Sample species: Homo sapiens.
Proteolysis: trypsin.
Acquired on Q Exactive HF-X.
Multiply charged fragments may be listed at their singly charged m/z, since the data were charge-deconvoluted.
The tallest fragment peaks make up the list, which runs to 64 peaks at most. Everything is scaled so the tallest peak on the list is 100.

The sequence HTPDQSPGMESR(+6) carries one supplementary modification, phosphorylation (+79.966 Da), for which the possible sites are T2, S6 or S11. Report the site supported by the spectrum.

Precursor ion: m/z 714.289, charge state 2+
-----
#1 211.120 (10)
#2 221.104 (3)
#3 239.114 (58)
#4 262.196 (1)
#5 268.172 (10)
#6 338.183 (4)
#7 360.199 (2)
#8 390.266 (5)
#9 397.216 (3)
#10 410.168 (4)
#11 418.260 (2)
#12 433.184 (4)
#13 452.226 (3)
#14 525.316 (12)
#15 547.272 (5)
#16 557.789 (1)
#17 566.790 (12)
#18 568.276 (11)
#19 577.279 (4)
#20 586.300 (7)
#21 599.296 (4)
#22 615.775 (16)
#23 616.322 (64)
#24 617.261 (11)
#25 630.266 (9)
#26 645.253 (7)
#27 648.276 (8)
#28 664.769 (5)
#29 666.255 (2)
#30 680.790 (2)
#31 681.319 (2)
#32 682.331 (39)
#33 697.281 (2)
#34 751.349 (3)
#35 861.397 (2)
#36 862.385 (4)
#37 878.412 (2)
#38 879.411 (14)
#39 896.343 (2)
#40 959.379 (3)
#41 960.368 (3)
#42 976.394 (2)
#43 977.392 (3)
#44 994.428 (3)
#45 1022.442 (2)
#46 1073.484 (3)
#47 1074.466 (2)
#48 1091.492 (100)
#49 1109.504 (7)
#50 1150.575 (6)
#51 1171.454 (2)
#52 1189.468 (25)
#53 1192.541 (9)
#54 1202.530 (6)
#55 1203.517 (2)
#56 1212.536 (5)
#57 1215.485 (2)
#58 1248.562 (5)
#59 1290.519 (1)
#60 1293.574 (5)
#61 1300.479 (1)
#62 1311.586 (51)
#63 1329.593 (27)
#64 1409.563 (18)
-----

S6 carries the modification: HTPDQS(ph)PGMESR(+6). Ion evidence (b2 at 239.114, y8 at 977.392 and y10 at 1189.468) fits S6, not T2. Ion evidence (y2 at 268.172, y3 at 397.216 and y6 at 682.331) fits S6, not S11.

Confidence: 99%
Matched peaks: 268.17 y2 | 397.22 y3 | 682.33 y6 | 977.39 y8 | 1189.47 y10 | 1290.52 y11 | 239.11 b2 | 751.35 y7-H3PO4 | 879.41 y8-H3PO4 | 959.38 y8-H2O | 960.37 y8-NH3 | 1091.49 y10-H3PO4 | 1171.45 y10-H2O | 1192.54 y11-H3PO4 | 221.10 b2-H2O | 433.18 b4-H2O | 648.28 b6-H3PO4 | 211.12 a2